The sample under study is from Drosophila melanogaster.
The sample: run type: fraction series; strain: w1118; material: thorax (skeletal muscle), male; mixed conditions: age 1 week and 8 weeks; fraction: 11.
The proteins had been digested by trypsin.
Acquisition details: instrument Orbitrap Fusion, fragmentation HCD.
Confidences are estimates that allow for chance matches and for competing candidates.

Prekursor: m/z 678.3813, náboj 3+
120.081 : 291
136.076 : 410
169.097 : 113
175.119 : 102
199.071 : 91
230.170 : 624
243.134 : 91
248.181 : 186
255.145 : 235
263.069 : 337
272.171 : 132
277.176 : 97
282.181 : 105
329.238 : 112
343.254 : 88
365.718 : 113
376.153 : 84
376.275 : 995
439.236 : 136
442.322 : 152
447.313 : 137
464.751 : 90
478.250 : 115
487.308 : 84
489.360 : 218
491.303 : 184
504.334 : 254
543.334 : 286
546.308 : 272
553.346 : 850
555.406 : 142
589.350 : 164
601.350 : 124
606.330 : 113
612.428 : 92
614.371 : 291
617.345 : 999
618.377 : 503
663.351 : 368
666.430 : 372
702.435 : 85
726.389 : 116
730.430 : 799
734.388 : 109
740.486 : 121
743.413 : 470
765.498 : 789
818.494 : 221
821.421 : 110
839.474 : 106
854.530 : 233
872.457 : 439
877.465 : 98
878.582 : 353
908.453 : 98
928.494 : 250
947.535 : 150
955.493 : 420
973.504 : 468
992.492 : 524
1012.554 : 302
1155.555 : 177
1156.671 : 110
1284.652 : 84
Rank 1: [TMT6plex]-TTNAIM[Oxidation]DYIVLPALPR
Conf.: confident, 99%
Modifications: a TMT 6/10/11-plex tag on the N-terminus and oxidation on M6
Elemental formula: C89[13C]4H154N21[15N]O26S
Mass error: -0.5 ppm
Bond coverage: 11 of 15
Precursor neutral mass: 2032.122 Da
Stretches of unproven order: T1-N3, P12-L14
Peak assignments: 136.076 = imm(Y), 175.119 = y1, 230.170 = whole tag, 255.145 = y2-NH3, 272.171 = y2, 277.176 = y5^2, 282.181 = LPA internal, 376.153 = IM[Oxidation]D internal, 546.308 = b3, 553.346 = y5, 589.350 = a4, 617.345 = b4, 666.430 = y6, 702.435 = a5, 730.430 = b5, 765.498 = y7, 877.465 = b6, 878.582 = y8, 928.494 = b7-CH4SO, 992.492 = b7, 1155.555 = b8, 1156.671 = y10